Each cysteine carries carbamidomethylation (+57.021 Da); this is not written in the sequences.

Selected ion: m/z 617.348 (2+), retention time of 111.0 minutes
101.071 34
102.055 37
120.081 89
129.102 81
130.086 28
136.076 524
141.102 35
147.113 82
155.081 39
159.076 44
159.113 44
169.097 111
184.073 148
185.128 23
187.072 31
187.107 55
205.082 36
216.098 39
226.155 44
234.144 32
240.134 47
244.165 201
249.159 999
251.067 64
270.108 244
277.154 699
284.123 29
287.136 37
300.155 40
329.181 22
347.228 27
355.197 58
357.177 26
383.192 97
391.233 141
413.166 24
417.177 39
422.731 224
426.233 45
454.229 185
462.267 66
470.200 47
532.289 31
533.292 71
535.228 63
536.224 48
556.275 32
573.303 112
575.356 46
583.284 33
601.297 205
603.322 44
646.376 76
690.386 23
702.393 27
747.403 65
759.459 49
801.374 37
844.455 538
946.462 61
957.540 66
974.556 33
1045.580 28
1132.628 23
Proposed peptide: LYIPGDLAFPK
Est. probability: 0.99
Lower-ranked matches: none close
Modified residues: none
Chemical formula: C61H92N12O15
Calculated mass: 1232.6805 Da
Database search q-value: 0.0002
Protein: peptidylprolyl isomerase (D9Q98_002957, A0A9D4YZL8)
Species: Chlorella vulgaris
Observed mass: 1232.681 Da
Fragment assignments: 249.159 [a2], 277.154 [b2], 844.455 [y8], 136.076 [imm(Y)], 270.108 [internal-PGD], 422.731 [y8++], 601.297 [internal-PGDLAF], 244.165 [y2], 454.229 [internal-PGDLA], 391.233 [y3], 383.192 [internal-IPGD], 120.081 [imm(F)], 147.113 [y1], 129.102 [y1-H2O], 462.267 [y4], 957.540 [y9], 747.403 [y7], 575.356 [y5], 226.155 [y2-H2O], 300.155 [internal-DLA], 155.081 [internal-PG], 130.086 [y1-NH3], 357.177 [internal-GDLA], 185.128 [internal-LA], 690.386 [y6]

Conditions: The sample comes from Chlorella vulgaris. Peptides were generated by digestion with trypsin. MS instrument: Q Exactive | fragmentation: HCD.